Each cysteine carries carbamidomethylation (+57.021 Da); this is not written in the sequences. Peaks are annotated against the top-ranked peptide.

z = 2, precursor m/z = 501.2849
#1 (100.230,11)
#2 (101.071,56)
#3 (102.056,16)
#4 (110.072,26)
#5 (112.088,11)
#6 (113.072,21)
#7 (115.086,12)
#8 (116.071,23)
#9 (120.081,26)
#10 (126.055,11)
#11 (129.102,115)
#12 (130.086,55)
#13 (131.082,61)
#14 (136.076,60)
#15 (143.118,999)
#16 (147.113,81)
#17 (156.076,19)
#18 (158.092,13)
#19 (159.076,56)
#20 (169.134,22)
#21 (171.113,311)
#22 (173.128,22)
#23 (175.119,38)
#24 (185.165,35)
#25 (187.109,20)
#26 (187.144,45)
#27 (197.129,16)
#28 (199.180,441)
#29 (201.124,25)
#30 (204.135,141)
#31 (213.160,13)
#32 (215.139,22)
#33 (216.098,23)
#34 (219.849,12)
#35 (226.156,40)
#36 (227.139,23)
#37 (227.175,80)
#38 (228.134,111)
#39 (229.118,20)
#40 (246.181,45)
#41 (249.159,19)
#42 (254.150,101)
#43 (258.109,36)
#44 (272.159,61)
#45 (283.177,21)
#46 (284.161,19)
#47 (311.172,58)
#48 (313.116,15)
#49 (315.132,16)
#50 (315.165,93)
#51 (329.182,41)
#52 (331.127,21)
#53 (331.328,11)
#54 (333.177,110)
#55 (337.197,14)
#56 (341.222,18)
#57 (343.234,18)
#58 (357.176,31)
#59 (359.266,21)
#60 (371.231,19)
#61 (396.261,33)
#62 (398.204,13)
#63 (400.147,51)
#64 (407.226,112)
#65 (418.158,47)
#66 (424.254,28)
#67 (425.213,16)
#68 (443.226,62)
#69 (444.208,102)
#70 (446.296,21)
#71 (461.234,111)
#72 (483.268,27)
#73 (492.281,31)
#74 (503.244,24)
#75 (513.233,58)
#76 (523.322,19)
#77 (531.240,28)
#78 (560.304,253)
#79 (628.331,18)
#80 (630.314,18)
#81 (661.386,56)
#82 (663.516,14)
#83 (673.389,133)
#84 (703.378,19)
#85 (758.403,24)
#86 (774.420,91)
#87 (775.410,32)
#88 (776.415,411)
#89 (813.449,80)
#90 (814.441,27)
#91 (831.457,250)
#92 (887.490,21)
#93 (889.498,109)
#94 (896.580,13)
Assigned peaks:
101.071 imm Q
102.056 imm E
129.102 y1-H2O+
130.086 y1-NH3+
131.082 int(GT-CO)
143.118 a2+
147.113 y1+
159.076 int(GT)
171.113 b2+
185.165 int(IV-CO)
187.109 y2-NH3+
187.144 int(TI-CO)
197.129 int(TI-H2O)
204.135 y2+
213.160 int(IV)
215.139 int(TI)
228.134 b3+
254.150 int(LGT-H2O)
258.109 int(QE)
272.159 int(LGT)
311.172 b4-H2O+
315.132 int(QEG)
315.165 y3-H2O+
329.182 b4+
333.177 y3+
337.197 y6++
357.176 int(VQE)
371.231 int(GTIV)
407.226 y8-H2O++
424.254 b5-H2O+
443.226 y4-H2O+
444.208 y4-NH3+
461.234 y4+
492.281 precursor-H2O++
523.322 b6-H2O+
560.304 y5+
673.389 y6+
813.449 y8-H2O+
831.457 y8+
Best hit: GLGTIVQEGK
Conf.: 0.99
Other possibilities: none close
Modifications: none
Formula: C43H76N12O15
Theoretical neutral mass: 1000.5553 Da
Precursor neutral mass: 1000.555 Da
Termini: one end was not made by the enzyme

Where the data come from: Proteins were proteolysed with trypsin. The instrument in this experiment was Q Exactive HF; ions were fragmented by HCD.